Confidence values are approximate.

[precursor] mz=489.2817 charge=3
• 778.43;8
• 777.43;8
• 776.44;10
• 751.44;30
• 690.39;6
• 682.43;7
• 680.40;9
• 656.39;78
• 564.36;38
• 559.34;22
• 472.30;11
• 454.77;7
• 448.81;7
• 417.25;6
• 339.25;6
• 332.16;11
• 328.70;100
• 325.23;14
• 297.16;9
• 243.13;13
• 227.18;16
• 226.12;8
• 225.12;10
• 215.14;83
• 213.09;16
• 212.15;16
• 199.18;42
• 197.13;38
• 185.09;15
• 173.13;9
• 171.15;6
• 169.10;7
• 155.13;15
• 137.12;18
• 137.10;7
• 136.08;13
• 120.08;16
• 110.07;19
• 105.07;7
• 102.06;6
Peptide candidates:
1) APAHLSLPDPQALK(+8.01) | favoured
Annotated peaks:
• 778.43;8 (unknown)
• 777.43;8 (unknown)
• 776.44;10 (y7)
• 751.44;30 (unknown)
• 690.39;6 (b7)
• 682.43;7 (unknown)
• 680.40;9 (unknown)
• 656.39;78 (unknown)
• 564.36;38 (y5)
• 559.34;22 (unknown)
• 472.30;11 (unknown)
• 454.77;7 (unknown)
• 448.81;7 (unknown)
• 417.25;6 (unknown)
• 339.25;6 (y3)
• 332.16;11 (unknown)
• 328.70;100 (unknown)
• 325.23;14 (unknown)
• 297.16;9 (unknown)
• 243.13;13 (unknown)
• 227.18;16 (unknown)
• 226.12;8 (unknown)
• 225.12;10 (unknown)
• 215.14;83 (unknown)
• 213.09;16 (unknown)
• 212.15;16 (unknown)
• 199.18;42 (unknown)
• 197.13;38 (unknown)
• 185.09;15 (unknown)
• 173.13;9 (unknown)
• 171.15;6 (unknown)
• 169.10;7 (b2)
• 155.13;15 (y1)
• 137.12;18 (y1-H2O)
• 137.10;7 (unknown)
• 136.08;13 (unknown)
• 120.08;16 (unknown)
• 110.07;19 (H immonium)
• 105.07;7 (unknown)
• 102.06;6 (unknown)

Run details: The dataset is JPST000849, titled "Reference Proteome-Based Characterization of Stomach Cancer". Sample species: Homo sapiens. Conditions of this sample: strain: SNU-16; material: cells; health: stomach cancer; fraction: fraction 6. Digested with trypsin. Instrument: Q Exactive, HCD.